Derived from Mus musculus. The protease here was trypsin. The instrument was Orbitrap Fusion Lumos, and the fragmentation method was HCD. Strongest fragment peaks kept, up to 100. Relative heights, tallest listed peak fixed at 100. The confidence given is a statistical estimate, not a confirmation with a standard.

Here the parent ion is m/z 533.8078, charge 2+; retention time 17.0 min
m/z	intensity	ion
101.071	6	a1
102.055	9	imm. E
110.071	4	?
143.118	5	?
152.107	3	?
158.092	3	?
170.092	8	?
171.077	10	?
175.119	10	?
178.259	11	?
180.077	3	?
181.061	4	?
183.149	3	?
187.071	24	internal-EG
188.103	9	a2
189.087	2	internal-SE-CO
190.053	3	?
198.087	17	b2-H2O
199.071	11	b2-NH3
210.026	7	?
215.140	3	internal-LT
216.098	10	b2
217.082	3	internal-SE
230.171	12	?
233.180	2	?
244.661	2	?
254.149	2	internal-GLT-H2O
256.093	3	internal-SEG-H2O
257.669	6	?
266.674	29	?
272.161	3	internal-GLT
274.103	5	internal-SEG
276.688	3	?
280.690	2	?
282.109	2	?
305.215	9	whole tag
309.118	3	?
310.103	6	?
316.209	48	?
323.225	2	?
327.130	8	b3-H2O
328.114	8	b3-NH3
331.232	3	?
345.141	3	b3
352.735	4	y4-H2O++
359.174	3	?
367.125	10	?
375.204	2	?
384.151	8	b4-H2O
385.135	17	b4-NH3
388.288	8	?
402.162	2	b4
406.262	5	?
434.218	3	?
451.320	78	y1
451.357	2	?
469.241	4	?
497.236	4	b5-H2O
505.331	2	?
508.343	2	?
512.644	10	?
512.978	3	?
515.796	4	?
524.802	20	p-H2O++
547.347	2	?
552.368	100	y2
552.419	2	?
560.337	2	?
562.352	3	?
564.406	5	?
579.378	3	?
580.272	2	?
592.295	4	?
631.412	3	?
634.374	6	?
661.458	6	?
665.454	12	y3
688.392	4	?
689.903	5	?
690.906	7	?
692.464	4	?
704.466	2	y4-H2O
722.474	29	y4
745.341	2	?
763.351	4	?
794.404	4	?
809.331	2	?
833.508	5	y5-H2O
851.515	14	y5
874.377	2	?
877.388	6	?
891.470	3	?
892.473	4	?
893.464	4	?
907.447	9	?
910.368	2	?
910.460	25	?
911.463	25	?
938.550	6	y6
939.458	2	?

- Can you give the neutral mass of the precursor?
  1065.601 Da. Working: subtract the proton mass 1.00728 from the m/z, then multiply by 2.

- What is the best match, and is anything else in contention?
    QSEGLTK[+304.2071]: firm, 99%